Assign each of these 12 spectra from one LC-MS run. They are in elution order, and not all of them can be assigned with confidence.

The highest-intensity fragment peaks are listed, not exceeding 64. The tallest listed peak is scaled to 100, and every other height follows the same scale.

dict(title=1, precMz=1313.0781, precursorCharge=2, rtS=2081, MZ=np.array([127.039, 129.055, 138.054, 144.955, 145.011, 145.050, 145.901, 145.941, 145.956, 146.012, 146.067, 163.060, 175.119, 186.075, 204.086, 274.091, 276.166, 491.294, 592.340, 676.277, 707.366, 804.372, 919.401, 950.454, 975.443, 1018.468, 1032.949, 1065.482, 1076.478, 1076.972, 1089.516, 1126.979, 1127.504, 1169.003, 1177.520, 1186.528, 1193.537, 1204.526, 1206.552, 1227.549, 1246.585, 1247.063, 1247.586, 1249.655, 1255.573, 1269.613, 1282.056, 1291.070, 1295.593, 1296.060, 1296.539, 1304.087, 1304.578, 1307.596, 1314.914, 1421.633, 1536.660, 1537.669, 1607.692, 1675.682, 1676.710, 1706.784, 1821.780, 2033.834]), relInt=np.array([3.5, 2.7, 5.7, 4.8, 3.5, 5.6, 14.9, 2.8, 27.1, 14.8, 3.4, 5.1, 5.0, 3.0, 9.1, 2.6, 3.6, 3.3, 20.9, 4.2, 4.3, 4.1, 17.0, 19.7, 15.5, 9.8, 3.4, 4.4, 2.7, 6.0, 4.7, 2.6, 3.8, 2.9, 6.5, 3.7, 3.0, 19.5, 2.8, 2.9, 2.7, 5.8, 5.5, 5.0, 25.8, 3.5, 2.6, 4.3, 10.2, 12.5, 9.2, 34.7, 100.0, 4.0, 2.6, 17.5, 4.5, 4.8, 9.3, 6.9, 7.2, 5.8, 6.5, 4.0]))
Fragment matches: y1 175.119 | y2 276.166 | y4 491.294 | y5 592.340 | y6 707.366 | y8 950.454 | y9 1065.482 | y10 1193.537 | y11 1307.596 | y12 1421.633 | y13 1536.660 | y14 1607.692 | y15 1706.784 | y16 1821.780 | y17^2 975.443 | y18^2 1032.949 | y19^2 1076.478 | y20^2 1126.979 | y21^2 1177.520 | y23^2 1255.573 | b7 676.277 | b8 804.372 | b9 919.401 | b10 1018.468 | b11 1089.516 | b12 1204.526 | b16 1675.682 | b19 2033.834 | y21-NH3^2 1169.003 | y23-NH3^2 1247.063 | b12-H2O 1186.528 | precursor-H2O^2 1304.087 | precursor-NH3^2 1304.578 | y19^2 M+1 1076.972 | y13 M+1 1537.669
Interpretation: N[+0.9840]GVTTSDKDVADNNQDNEDTSKTR
ID confidence: very strong, 98%
Other possibilities: none
Modifications: deamidation on N1
Theoretical neutral mass: 2624.1434 Da

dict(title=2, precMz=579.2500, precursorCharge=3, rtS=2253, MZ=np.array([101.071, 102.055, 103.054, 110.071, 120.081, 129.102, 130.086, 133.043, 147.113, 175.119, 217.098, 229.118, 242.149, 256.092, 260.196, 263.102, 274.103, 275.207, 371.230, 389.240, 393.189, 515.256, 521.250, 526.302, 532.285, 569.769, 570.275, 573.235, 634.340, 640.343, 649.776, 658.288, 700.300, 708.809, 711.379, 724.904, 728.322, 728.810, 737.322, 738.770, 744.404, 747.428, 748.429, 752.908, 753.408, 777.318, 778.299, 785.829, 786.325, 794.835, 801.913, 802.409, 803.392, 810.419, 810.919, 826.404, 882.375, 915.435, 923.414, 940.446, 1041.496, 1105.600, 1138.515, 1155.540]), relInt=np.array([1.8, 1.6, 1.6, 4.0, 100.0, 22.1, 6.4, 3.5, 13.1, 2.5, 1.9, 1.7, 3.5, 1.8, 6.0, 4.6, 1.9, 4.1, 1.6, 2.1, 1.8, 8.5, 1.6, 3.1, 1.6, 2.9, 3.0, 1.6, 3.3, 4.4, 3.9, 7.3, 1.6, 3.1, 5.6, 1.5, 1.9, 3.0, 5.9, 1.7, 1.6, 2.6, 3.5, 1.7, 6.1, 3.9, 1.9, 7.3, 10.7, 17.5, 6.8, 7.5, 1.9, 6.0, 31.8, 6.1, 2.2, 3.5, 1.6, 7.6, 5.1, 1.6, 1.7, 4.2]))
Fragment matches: y1 147.113 | y2 260.196 | y3 389.240 | y4 526.302 | y5 640.343 | y6 711.379 | y7 826.404 | y8 940.446 | y9 1041.496 | y9^2 521.250 | y10 1155.540 | y11^2 658.288 | y12^2 708.809 | y13^2 737.322 | y14^2 794.835 | b2 263.102 | b13^2 738.770 | y1-H2O 129.102 | y1-NH3 130.086 | y3-H2O 371.230 | y8-NH3 923.414 | y10-NH3 1138.515 | y11-NH3^2 649.776 | y12-NH3^2 700.300 | y13-H2O^2 728.322 | y13-NH3^2 728.810 | y14-H2O^2 785.829 | int N[+0.9840]GT-H2O 256.092 | int N[+0.9840]GT 274.103 | imm. E 102.055 | imm. H 110.071 | imm. F 120.081 | imm. C(cam) 133.043 | y14-H2O^2 M+1 786.325
Interpretation: FN[+0.9840]GTC[+57.0215]NTNDANHEIK
ID confidence: very strong, 99%
Other possibilities: none
Modifications: deamidation on N2 and carbamidomethylation on C5
Theoretical neutral mass: 1734.7268 Da

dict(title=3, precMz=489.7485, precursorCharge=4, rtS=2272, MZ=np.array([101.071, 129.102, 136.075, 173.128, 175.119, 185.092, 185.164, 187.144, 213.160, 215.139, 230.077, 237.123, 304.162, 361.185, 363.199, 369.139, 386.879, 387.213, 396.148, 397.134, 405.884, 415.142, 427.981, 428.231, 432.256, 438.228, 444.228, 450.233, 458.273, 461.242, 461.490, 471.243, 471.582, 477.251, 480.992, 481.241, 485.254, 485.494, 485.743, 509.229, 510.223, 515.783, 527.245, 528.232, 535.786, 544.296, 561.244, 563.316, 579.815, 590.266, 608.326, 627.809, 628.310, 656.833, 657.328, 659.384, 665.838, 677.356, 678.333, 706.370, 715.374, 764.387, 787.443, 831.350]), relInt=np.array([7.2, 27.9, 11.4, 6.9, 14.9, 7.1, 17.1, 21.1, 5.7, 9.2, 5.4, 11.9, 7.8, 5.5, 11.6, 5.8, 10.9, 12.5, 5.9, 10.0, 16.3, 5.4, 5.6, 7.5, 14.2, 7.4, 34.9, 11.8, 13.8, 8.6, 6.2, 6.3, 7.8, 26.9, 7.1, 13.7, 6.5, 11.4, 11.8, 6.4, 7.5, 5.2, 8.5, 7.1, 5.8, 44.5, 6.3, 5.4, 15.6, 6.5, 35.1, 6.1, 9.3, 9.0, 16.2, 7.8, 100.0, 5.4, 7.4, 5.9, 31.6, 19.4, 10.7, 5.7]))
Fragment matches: -
Interpretation: unknown

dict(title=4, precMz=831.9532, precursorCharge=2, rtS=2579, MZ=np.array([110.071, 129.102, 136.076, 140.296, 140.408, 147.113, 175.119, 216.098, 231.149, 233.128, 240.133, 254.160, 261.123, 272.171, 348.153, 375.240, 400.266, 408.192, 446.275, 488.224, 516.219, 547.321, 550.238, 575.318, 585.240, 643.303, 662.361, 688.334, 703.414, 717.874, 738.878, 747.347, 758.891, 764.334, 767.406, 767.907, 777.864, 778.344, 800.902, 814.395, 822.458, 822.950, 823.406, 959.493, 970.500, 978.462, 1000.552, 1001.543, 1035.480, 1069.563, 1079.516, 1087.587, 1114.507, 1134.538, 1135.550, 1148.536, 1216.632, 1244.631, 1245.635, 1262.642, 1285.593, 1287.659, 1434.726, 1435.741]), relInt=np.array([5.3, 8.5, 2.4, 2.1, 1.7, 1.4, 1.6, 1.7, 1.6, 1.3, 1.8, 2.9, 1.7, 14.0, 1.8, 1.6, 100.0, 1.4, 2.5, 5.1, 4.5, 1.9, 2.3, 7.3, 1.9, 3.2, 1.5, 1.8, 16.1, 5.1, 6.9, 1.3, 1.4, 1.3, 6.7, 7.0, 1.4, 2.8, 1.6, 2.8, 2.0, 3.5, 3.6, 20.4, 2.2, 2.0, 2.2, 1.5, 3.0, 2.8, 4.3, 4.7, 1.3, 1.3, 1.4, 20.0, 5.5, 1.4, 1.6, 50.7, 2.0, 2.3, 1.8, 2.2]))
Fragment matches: y1 147.113 | y3 400.266 | y5 662.361 | y8 959.493 | y9 1087.587 | y10 1216.632 | y11 1287.659 | y12 1434.726 | y12^2 717.874 | y13^2 767.406 | b3 375.240 | b4 446.275 | b5 575.318 | b6 703.414 | b9 1000.552 | b11 1262.642 | y1-H2O 129.102 | y13-NH3^2 758.891 | b11-H2O 1244.631 | a5 547.321 | precursor-H2O^2 822.458 | precursor-NH3^2 822.950 | int PR 254.160 | int FAE 348.153 | y13^2 M+1 767.907 | b11-H2O M+1 1245.635 | y12 M+1 1435.741
Interpretation: KVFAEKPAEFDPRK selected as M+1
ID confidence: very strong, 99%
Other possibilities: none
Modifications: none
Theoretical neutral mass: 1660.8937 Da

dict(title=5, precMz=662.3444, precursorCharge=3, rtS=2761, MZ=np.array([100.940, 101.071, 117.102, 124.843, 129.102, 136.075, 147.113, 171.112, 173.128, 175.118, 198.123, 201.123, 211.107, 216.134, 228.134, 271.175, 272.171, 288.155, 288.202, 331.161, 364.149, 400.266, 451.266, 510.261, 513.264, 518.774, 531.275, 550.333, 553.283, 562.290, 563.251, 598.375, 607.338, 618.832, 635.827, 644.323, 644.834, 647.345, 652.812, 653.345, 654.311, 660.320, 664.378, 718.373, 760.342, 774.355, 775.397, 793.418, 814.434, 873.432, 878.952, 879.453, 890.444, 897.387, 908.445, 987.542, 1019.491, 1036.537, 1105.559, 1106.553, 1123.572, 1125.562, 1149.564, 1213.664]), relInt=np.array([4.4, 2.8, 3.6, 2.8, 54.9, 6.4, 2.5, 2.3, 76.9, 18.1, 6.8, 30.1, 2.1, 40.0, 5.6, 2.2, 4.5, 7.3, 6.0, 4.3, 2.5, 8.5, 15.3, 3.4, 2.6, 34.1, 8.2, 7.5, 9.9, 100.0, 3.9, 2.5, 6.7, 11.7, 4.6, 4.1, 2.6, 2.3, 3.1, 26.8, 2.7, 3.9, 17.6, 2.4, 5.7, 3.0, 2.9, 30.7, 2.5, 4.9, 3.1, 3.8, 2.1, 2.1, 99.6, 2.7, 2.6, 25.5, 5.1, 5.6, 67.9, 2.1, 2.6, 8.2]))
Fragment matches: y1 147.113 | y10 1213.664 | y10^2 607.338 | y14^2 814.434 | y15^2 878.952 | b2 228.134 | y1-H2O 129.102 | b2-NH3 211.107 | imm. Q 101.071 | imm. Y 136.075 | y15^2 M+1 879.453
Interpretation: VQETNAQPGEYLTIHRK selected as M+1
ID confidence: weak, 45%
Other possibilities: other (weak, 55%)

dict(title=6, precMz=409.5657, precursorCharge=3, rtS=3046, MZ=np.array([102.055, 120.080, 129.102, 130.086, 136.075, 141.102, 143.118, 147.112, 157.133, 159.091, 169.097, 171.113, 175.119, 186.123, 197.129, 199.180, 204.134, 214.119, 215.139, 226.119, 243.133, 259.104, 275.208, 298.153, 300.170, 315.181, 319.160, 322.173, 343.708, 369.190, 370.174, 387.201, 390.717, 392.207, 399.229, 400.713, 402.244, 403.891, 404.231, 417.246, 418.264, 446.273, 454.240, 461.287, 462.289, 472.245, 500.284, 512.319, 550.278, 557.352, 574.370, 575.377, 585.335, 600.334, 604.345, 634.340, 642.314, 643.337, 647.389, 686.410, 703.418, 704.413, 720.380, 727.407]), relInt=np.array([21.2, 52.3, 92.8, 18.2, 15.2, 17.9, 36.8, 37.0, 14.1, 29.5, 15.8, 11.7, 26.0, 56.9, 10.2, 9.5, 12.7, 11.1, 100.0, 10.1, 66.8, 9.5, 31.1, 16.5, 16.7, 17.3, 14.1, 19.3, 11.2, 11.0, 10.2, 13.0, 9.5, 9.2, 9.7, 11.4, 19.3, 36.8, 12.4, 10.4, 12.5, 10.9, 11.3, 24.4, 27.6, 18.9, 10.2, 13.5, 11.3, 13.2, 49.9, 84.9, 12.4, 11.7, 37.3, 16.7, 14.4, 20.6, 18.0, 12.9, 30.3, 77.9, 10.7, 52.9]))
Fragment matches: y1 175.119 | y3 402.244 | y6 727.407 | b2 186.123 | b3 300.170 | b4 387.201 | b5 500.284 | b2-NH3 169.097 | b4-H2O 369.190 | b4-NH3 370.174 | precursor-NH3^3 403.891 | imm. E 102.055
Interpretation: KGNSLLT[-18.0106]ELNR
ID confidence: weak, 55%
Other possibilities: KGNSLLTE[-18.0106]LNR (very weak, 30%)

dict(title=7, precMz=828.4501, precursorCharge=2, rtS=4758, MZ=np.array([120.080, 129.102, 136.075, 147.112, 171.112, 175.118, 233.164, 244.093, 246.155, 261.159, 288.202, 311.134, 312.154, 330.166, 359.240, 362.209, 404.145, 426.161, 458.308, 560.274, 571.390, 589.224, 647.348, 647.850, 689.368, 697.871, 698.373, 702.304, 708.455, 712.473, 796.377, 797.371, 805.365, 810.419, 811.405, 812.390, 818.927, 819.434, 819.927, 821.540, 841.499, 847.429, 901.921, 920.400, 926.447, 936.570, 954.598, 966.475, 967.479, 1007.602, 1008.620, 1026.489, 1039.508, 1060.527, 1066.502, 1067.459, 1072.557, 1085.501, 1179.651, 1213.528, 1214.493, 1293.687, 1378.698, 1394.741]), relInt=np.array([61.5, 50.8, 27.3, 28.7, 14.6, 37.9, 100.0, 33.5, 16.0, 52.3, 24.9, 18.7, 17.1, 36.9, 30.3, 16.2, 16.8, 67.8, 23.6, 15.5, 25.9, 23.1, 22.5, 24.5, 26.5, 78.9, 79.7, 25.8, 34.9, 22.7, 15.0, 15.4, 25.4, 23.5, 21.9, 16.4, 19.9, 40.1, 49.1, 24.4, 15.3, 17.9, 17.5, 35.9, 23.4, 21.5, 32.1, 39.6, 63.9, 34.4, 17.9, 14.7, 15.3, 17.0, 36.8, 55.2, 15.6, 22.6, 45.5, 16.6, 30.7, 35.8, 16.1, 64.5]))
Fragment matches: y1 175.118 | y2 246.155 | y3 359.240 | y4 458.308 | y5 571.390 | y6 708.455 | y7 821.540 | y8 936.570 | y9 1007.602 | y11 1179.651 | y12 1293.687 | y12^2 647.348 | y13 1394.741 | y13^2 697.871 | b2 261.159 | b3 362.209 | y13-NH3^2 689.368 | b7-NH3 702.304 | b10-H2O 1066.502 | b10-NH3 1067.459 | a2 233.164 | precursor-NH3^2 819.434 | int GDA 244.093 | imm. F 120.080 | y12^2 M+1 647.850 | y13^2 M+1 698.373
Interpretation: FITNGDADIHLVLAR selected as M+1
ID confidence: weak, 50%
Other possibilities: FITNGDADLHLVLAR selected as M+1 (weak, 50%)

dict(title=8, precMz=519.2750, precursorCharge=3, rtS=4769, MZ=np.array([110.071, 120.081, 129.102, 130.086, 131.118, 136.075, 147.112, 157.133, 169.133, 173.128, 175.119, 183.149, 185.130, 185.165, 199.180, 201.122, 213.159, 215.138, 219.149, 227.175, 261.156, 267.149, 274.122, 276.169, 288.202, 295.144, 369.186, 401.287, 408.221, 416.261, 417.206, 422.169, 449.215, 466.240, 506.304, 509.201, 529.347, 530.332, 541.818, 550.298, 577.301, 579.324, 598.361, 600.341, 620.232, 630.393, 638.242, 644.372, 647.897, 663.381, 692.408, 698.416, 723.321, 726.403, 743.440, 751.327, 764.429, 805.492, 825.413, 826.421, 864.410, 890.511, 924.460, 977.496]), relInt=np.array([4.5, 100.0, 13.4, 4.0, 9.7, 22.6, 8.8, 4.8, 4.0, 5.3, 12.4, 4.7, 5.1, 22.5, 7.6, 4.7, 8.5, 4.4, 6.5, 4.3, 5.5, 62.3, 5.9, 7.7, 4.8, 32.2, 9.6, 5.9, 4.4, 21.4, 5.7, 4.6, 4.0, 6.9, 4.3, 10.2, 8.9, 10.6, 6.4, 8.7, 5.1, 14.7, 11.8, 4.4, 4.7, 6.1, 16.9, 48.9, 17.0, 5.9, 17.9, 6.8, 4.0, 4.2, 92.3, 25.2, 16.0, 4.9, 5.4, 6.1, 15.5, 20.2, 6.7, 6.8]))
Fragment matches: y1 175.119 | y4 416.261 | y5 529.347 | y6 630.393 | b6 723.321 | imm. H 110.071
Interpretation: DNHWGLTTTLGLAR selected as M+1
ID confidence: strong, 90%
Other possibilities: none
Modifications: none
Theoretical neutral mass: 1553.7950 Da

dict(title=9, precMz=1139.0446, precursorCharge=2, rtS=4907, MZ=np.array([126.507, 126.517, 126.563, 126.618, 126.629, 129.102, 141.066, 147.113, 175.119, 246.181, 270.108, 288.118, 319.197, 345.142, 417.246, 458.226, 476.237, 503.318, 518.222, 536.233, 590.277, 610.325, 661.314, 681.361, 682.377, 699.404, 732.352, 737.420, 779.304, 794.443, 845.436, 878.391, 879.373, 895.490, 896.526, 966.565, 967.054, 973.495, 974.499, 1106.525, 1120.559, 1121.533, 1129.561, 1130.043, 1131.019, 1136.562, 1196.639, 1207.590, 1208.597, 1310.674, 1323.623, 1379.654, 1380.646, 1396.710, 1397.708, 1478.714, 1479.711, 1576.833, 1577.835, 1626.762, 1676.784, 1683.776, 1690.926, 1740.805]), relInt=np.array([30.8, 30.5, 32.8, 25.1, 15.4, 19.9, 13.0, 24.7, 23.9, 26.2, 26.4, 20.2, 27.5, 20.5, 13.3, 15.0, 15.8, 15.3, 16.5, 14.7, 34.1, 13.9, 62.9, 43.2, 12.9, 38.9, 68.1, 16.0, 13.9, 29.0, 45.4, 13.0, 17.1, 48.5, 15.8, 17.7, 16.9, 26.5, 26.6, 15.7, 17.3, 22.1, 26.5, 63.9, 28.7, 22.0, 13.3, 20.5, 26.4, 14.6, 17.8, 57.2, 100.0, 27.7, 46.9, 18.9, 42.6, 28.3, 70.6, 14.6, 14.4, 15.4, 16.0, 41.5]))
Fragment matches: y1 147.113 | y3 319.197 | y5 503.318 | y7 737.420 | y13 1310.674 | y14 1397.708 | y17 1740.805 | b5 536.233 | b8 879.373 | y1-H2O 129.102 | y14-NH3 1380.646 | b5-H2O 518.222
Interpretation: EGVSYDDISN[+0.9840]SNSGIAYAIATK selected as M+1
ID confidence: very weak, 30%
Other possibilities: EGVSYDDISNSN[+0.9840]SGIAYAIATK selected as M+1 (very weak, 20%); EGVSYDDISNSNSGIAYAIATK selected as M+2 (very weak, 20%); other (very weak, 30%)

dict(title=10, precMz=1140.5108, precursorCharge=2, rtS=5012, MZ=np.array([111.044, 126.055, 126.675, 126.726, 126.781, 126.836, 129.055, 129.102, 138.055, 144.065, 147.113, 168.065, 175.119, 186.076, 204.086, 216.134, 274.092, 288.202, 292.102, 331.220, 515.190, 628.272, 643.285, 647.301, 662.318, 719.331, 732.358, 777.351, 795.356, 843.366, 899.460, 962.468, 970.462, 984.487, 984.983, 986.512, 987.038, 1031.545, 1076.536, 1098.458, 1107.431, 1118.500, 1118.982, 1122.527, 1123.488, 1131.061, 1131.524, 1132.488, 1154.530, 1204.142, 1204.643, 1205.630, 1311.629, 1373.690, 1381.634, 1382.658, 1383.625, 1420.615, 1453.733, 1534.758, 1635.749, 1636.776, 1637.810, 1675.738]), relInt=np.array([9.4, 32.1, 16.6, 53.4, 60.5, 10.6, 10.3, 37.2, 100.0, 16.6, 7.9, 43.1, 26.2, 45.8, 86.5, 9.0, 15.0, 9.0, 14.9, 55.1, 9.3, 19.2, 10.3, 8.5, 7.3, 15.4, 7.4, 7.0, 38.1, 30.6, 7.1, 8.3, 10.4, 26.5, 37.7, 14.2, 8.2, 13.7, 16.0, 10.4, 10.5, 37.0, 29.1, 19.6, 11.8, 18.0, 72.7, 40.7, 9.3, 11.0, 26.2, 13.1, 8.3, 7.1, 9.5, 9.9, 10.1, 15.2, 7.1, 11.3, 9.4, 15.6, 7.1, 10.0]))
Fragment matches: y1 175.119 | y2 331.220 | y6 795.356 | y9 1098.458 | y12^2 719.331 | b5 515.190 | b6 628.272 | b8 843.366 | y6-H2O 777.351 | y12-NH3 1420.615
Interpretation: C[+39.9949]VGTNINTPIETSDMSMDRR
ID confidence: very weak, 35%
Other possibilities: other (moderate, 65%)

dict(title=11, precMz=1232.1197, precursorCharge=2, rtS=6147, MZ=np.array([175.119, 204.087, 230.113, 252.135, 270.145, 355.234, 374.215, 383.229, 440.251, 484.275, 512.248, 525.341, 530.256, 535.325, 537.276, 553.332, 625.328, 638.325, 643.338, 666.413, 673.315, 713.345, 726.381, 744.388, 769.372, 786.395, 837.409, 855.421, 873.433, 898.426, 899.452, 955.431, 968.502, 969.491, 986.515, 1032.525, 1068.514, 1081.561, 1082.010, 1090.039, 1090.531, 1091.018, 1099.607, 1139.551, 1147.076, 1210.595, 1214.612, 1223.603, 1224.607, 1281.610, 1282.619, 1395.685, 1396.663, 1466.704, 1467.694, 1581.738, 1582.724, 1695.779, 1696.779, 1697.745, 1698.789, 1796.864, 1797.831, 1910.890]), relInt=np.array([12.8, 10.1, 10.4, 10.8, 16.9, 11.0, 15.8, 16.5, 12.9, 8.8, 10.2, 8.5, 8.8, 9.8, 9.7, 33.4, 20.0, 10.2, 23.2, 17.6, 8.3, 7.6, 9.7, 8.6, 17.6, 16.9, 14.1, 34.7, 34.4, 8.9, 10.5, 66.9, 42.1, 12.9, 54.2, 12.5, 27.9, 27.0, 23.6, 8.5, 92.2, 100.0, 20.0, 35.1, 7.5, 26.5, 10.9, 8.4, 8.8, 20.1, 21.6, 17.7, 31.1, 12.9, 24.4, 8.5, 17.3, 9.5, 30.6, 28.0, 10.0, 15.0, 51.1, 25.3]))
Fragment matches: y1 175.119 | y4 374.215 | y5 537.276 | y6 638.325 | y7 769.372 | y8 898.426 | y9 955.431 | y10 1068.514 | y11 1139.551 | y12 1210.595 | y13 1281.610 | y14 1396.663 | y15 1467.694 | y16 1582.724 | y17 1696.779 | y18 1797.831 | y19 1910.890 | y22^2 1090.531 | y23^2 1147.076 | b6 553.332 | b7 666.413 | b15 1395.685 | y22-NH3^2 1082.010 | b6-H2O 535.325 | a6 525.341 | precursor-NH3^2 1223.603 | int PTA-H2O 252.135 | int PTA 270.145 | int IPTA 383.229 | int PTALT 484.275 | y13 M+1 1282.619
Interpretation: LGIPTALTNDAN[+0.9840]AAAIGEMTYGAAR
ID confidence: weak, 55%
Other possibilities: LGIPTALTN[+0.9840]DANAAAIGEMTYGAAR (very weak, 35%)

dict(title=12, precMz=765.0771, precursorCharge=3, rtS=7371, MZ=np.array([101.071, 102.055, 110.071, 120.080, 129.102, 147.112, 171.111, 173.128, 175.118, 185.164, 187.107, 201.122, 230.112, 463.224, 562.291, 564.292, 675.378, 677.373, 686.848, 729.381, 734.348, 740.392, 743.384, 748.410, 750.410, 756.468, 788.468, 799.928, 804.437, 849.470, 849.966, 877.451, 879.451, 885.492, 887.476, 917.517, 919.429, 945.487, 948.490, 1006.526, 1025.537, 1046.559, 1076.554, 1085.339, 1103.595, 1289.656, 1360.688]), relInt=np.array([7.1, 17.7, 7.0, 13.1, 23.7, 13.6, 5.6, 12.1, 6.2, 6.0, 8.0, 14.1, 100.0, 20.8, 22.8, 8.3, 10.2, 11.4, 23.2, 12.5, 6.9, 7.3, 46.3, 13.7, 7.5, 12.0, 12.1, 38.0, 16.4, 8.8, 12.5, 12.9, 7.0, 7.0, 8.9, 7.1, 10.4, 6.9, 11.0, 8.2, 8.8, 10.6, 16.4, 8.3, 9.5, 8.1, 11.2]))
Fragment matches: y1 147.112 | y6 564.292 | y7 677.373 | y8 748.410 | y9 877.451 | y10 948.490 | y12 1076.554 | b7 804.437 | b8 919.429 | b10 1103.595 | y1-H2O 129.102 | y2-NH3 201.122 | imm. E 102.055 | imm. F 120.080
Interpretation: KTVNFVDDLALGAAEALSASTAK selected as M+1
ID confidence: strong, 90%
Other possibilities: none
Modifications: none
Theoretical neutral mass: 2291.2009 Da

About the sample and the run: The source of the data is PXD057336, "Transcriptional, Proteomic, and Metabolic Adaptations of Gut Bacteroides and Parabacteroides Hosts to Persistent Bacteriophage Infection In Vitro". Digested with trypsin. These are HCD spectra acquired on Orbitrap Exploris 480.